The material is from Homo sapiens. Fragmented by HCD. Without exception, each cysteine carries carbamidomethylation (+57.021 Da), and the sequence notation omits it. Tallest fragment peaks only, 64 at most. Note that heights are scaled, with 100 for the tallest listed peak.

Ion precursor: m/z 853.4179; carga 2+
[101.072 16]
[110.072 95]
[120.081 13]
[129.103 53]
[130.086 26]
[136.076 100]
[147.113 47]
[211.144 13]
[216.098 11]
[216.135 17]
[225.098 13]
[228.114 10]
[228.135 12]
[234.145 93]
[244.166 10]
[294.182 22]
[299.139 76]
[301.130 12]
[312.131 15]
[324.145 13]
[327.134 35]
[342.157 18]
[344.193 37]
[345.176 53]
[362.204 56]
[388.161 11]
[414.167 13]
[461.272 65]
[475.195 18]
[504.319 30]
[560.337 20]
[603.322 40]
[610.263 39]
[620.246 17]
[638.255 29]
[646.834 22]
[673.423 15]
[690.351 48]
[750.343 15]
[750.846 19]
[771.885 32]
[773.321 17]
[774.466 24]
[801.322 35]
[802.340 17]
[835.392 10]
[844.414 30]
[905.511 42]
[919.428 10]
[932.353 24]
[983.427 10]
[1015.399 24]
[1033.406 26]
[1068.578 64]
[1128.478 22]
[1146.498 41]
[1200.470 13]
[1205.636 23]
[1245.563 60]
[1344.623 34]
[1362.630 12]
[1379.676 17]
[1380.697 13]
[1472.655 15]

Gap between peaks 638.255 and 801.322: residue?
With a residue mass of 163.063, tyrosine (Y) matches the gap of 163.067.

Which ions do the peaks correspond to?
101.07: immonium Q | 110.07: immonium H | 129.10: y1-H2O | 130.09: y1-NH3 | 136.08: immonium Y | 147.11: y1 | 216.10: QS internal | 216.14: y2-H2O | 225.10: SH internal | 228.14: VQ internal | 234.15: y2 | 299.14: a2 | 301.13: HY internal | 312.13: SSH internal | 327.13: b2 | 344.19: y3-H2O | 345.18: y3-NH3 | 362.20: y3 | 388.16: SHY internal | 414.17: b3 | 461.27: y4 | 475.20: YSSH internal | 560.34: y5 | 603.32: y10++ | 610.26: a5 | 620.25: b5-H2O | 638.26: b5 | 646.83: y11++ | 673.42: y6 | 690.35: y12++ | 771.89: y13++ | 773.32: a6 | 774.47: y7 | 801.32: b6 | 844.41: parent-H2O++ | 905.51: y8 | 932.35: b7 | 1015.40: b8-H2O | 1033.41: b8 | 1068.58: y9 | 1128.48: b9-H2O | 1146.50: b9 | 1205.64: y10 | 1245.56: b10 | 1344.62: b11

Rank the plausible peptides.
- YYSSHYMTLVVQSK (very high)